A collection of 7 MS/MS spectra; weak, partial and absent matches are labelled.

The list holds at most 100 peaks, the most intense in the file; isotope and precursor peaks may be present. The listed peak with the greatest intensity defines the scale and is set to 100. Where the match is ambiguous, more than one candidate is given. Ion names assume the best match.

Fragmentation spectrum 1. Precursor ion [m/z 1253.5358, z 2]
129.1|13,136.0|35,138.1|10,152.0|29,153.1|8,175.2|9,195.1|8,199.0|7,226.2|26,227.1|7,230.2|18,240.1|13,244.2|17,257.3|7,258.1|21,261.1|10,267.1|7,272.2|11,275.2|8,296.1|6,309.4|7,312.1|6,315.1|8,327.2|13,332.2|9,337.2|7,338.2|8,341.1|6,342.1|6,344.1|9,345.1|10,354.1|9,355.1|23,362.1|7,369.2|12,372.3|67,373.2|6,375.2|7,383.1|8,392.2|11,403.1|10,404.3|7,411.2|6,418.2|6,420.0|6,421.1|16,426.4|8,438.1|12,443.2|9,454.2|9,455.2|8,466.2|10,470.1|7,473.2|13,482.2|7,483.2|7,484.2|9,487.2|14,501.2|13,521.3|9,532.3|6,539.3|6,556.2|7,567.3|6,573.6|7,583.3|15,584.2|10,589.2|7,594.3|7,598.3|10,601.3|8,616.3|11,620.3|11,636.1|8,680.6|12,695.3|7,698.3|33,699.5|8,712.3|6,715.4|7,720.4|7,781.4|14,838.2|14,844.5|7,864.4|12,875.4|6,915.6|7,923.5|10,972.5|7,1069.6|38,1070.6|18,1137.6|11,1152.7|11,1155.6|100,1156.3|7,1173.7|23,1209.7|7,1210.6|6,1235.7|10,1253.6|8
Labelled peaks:
136.0 imm. Y
230.2 b2
257.3 y2-H2O
275.2 y2
327.2 b3-H2O
345.1 b3
372.3 y3
373.2 y3 13C
473.2 b4
487.2 y4
583.3 b5-H2O
601.3 b5
616.3 y5
712.3 b6-H2O
715.4 y6
844.5 y7
875.4 b7-H2O
915.6 y8
972.5 y9
1069.6 y10
1070.6 y10 13C
1137.6 b9-H2O
1155.6 b9
Putative IDs:
#1 TQDQQEYYVTT(+79.97)PGAEVEDPQK | probable
#2 TQDQQEYYVT(+79.97)TPGAEVEDPQK | unlikely
Modifications: phosphorylation on T11
Elemental formula: C104H157N26O44P
Monoisotopic mass: 2505.0585 Da
Explained intensity: 36%
Cleavages seen: 14 of 20
Source protein: Ankyrin-2 (Ank2, Q8C8R3)

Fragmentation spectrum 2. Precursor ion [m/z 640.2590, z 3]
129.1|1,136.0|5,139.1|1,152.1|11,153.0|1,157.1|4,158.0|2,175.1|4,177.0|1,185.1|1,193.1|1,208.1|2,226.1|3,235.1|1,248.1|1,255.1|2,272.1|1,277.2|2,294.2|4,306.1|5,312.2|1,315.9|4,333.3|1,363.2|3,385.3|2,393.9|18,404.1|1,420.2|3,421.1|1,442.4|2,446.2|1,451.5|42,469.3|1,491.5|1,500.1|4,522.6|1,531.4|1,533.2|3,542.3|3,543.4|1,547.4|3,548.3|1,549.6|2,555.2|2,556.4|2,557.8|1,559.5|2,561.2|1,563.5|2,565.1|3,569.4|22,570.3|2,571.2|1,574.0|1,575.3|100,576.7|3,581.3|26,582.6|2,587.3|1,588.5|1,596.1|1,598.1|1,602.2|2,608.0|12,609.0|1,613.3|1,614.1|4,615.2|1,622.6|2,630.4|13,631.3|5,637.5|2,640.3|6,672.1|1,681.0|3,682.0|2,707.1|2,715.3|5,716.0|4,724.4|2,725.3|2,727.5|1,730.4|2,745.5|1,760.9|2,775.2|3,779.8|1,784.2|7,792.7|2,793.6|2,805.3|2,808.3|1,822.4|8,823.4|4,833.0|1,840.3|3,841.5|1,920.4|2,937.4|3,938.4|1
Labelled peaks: -
Putative IDs: unknown

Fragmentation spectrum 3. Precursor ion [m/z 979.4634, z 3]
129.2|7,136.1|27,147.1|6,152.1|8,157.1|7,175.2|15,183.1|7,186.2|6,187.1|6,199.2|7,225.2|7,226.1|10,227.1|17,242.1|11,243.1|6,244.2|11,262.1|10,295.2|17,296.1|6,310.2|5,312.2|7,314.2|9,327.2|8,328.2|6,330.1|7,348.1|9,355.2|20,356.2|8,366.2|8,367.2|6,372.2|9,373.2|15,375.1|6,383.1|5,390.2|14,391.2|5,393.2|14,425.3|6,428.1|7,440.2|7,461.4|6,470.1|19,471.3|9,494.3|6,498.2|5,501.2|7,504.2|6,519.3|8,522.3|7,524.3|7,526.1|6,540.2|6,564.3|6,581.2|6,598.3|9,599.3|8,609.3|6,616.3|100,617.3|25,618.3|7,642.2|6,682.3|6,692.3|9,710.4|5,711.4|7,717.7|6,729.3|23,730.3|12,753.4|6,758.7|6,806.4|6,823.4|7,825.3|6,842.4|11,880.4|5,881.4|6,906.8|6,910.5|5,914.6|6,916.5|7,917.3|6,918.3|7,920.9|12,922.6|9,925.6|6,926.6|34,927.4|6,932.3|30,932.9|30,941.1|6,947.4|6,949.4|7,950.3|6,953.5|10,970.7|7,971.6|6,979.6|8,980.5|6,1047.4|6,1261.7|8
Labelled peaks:
147.1 y1
244.2 y2-H2O
262.1 y2
295.2 b3-H3PO4
366.2 b4-H3PO4
372.2 y3-H2O
373.2 y3-NH3
375.1 b3-H2O
390.2 y3
393.2 b3
494.3 b5-H3PO4
501.2 y4-H2O
519.3 y4
598.3 y5-H2O
609.3 b6-H3PO4
616.3 y5
617.3 y5 13C
710.4 b7-H3PO4
711.4 y6-H2O
729.3 y6
730.3 y6 13C
823.4 b8-H3PO4
842.4 y7
953.5 y8-NH3
Putative IDs:
#1 S(+79.97)PQAQDTLGSLAGGQTGCTIQLLPEQDK | possible
#2 SPQAQDT(+79.97)LGSLAGGQTGCTIQLLPEQDK | unlikely
#3 SPQAQDTLGSLAGGQTGCT(+79.97)IQLLPEQDK | unlikely
#4 SPQAQDTLGSLAGGQT(+79.97)GCTIQLLPEQDK | unlikely
Source protein: Microtubule-associated protein 1A (Map1a, Q9QYR6)

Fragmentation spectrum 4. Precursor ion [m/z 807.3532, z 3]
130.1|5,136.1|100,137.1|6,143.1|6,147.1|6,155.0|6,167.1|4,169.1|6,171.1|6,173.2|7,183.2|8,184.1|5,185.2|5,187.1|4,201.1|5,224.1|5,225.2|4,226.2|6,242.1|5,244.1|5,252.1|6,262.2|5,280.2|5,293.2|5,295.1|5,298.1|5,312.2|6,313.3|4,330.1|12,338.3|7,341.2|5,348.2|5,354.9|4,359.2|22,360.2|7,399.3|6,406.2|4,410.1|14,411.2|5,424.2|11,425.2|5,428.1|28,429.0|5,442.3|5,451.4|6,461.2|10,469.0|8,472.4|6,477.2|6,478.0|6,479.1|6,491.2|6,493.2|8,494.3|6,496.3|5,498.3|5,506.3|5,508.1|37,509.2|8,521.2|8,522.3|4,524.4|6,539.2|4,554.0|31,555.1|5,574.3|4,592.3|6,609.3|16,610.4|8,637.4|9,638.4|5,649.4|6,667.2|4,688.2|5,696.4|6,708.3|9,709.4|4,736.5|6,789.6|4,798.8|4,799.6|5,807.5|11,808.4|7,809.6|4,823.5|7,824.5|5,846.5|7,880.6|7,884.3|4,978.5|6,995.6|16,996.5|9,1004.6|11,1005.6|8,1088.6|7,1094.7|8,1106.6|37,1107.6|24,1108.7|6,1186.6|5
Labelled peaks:
173.2 a2
183.2 b2-H2O
201.1 b2
262.2 y2
298.1 b3-H2O
359.2 y3
360.2 y3 13C
442.3 b5-H3PO4
472.4 y4
609.3 a6 or y5
637.4 b6
638.4 b6 13C
696.4 y6
708.3 b7
709.4 b7 13C
736.5 y13^2
880.6 y8
978.5 y9-NH3
995.6 y9
996.5 y9 13C
1088.6 b22-H3PO4^2
1094.7 y10
Putative IDs:
#1 EADGS(+79.97)PAGPSS(+79.97)PLVDALSHLPDK | likely
#2 EADGSPAGPS(+79.97)S(+79.97)PLVDALSHLPDK | unlikely
#3 EADGS(+79.97)PAGPS(+79.97)SPLVDALSHLPDK | unlikely
Source protein: VPS9 domain-containing protein 1 (Vps9d1, Q8C190)

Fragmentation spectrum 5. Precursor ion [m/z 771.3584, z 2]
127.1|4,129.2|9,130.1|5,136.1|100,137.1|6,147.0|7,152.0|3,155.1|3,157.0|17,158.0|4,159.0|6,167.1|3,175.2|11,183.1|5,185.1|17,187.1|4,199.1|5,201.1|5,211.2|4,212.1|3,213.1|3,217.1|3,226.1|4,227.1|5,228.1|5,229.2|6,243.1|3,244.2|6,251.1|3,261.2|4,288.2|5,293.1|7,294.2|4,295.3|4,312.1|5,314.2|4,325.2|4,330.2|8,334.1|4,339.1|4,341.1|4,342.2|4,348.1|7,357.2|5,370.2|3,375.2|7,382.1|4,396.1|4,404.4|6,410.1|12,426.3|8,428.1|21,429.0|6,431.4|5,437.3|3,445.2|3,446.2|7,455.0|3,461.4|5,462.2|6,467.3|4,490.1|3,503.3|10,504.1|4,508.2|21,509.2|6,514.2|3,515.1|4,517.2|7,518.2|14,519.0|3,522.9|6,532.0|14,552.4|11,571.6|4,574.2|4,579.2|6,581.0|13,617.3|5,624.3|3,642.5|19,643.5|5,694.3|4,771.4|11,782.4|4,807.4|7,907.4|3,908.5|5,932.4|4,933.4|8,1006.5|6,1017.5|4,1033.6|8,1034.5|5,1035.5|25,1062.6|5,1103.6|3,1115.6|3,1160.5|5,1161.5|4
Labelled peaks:
157.0 a2 or y1-H2O
167.1 b2-H2O
175.2 y1
185.1 b2
288.2 y2
357.2 y3-H2O
375.2 y3
446.2 y4
467.3 a6
552.4 y11-H3PO4^2
581.0 y12-H3PO4^2
642.5 y6
643.5 y6 13C
782.4 y8-H3PO4
1006.5 y10-H3PO4
1103.6 y11-H3PO4
1160.5 y12-H3PO4
1161.5 y12-H3PO4 13C
Putative IDs:
#1 ALVGPGS(+79.97)AS(+79.97)PVASIR | probable
Modifications: phosphorylation on S7 and phosphorylation on S9
Elemental formula: C60H106N18O25P2
Monoisotopic mass: 1540.7052 Da
Explained intensity: 20%
Cleavages seen: 6 of 14
Source protein: Voltage-gated inwardly rectifying potassium channel KCNH2 (Kcnh2, O35219)

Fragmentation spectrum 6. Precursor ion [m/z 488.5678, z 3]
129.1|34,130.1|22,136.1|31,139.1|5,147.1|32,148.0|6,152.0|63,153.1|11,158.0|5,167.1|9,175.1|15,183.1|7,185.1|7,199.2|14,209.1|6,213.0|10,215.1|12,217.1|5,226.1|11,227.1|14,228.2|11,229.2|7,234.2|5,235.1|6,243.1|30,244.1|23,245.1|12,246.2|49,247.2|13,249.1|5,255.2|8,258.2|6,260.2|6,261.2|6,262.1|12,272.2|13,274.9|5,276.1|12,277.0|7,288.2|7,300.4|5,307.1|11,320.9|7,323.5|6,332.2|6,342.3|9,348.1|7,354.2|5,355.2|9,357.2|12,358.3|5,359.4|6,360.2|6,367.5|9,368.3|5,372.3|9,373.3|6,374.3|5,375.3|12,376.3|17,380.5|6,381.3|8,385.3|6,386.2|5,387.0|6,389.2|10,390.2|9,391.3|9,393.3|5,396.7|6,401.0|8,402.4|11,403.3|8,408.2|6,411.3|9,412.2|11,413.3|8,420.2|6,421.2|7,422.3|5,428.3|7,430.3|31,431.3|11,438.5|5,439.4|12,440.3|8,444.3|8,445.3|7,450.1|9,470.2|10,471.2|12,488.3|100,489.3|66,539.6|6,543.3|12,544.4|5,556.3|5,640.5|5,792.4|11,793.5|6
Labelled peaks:
158.0 y1-NH3
175.1 y1
227.1 b2-NH3
255.2 y2-NH3
272.2 y2
320.9 y6^2
355.2 y3-H2O or y7-H2O^2
412.2 y4-H2O or b8-H3PO4^2
428.3 b4
430.3 y4
431.3 y4 13C
543.3 y5
544.4 y5 13C
556.3 b5
640.5 y6
Putative IDs:
#1 KDPSQT(+79.97)SPLGTPR | probable
Modifications: phosphorylation on T6
Elemental formula: C58H99N18O24P
Monoisotopic mass: 1462.6817 Da
Explained intensity: 13%
Cleavages seen: 7 of 12

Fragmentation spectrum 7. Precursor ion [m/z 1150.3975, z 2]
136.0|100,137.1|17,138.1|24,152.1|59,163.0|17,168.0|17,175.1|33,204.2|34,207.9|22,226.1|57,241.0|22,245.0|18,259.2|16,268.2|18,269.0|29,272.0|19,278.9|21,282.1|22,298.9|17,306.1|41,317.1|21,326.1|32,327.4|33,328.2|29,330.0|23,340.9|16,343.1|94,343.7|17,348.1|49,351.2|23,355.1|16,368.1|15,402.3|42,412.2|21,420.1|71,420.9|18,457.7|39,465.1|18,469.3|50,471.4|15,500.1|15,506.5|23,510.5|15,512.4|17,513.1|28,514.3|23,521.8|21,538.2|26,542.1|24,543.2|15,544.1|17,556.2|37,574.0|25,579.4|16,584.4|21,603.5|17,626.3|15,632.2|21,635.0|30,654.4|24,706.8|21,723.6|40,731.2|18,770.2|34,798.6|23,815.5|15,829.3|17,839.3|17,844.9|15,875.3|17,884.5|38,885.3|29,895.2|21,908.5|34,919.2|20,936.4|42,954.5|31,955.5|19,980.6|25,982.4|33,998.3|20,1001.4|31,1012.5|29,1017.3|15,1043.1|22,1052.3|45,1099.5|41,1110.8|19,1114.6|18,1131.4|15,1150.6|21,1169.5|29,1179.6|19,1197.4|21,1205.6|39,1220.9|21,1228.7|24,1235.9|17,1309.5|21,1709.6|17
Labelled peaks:
175.1 y1
259.2 a3
269.0 b3-H2O
343.1 y3
402.3 b4
412.2 y4-H3PO4
469.3 y5-H3PO4
556.2 y6-H3PO4
632.2 b6
654.4 y6
815.5 y9-H3PO4
839.3 y8-NH3
982.4 y10-H3PO4
1131.4 b11-H2O
1197.4 y13-H3PO4
Putative IDs:
#1 ASQDTEDEESGAS(+79.97)GSDSGS(+79.97)PAR | possible
#2 ASQDTEDEESGASGS(+79.97)DSGS(+79.97)PAR | unlikely
#3 ASQDTEDEES(+79.97)GASGSDSGS(+79.97)PAR | unlikely
Source protein: Protein CASC3 (Casc3, Q8K3W3)

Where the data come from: Sample: Mus musculus. Mass spectrometer: Orbitrap Fusion Lumos. Fragment masses are of low resolution, good to about 0.5 m/z.